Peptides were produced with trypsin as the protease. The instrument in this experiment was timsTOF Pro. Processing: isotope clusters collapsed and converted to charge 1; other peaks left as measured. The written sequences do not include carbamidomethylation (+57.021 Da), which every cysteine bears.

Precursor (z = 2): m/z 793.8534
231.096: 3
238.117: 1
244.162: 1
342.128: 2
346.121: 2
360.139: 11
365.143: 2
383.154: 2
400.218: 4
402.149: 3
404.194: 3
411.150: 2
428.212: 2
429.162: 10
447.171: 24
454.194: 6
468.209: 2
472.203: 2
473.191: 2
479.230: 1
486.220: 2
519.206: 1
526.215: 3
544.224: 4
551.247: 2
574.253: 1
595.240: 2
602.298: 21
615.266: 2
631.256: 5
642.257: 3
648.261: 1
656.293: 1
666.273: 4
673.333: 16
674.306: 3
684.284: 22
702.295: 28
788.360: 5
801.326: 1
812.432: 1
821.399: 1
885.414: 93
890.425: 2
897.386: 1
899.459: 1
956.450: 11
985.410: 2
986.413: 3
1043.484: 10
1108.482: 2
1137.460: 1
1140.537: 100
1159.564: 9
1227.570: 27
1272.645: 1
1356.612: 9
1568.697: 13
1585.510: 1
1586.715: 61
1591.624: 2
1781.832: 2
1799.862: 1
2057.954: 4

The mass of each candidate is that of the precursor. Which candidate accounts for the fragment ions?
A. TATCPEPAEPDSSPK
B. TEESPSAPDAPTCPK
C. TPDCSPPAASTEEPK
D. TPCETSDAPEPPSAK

It's B: TEESPSAPDAPTCPK. Number of matched b and y ions: 1 for A, 18 for B, 2 for C and 0 for D.

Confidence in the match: 99%
Marked peaks:
244.162 y2
404.194 y3
602.298 y5
673.333 y6
788.360 y7
885.414 y8
956.450 y9
1043.484 y10
1140.537 y11
1227.570 y12
1356.612 y13
231.096 b2
360.139 b3
447.171 b4
544.224 b5
631.256 b6
702.295 b7
985.410 b10
342.128 b3-H2O
429.162 b4-H2O
526.215 b5-H2O
684.284 b7-H2O
468.209 int(PSAPD)
642.257 int(PDAPTC)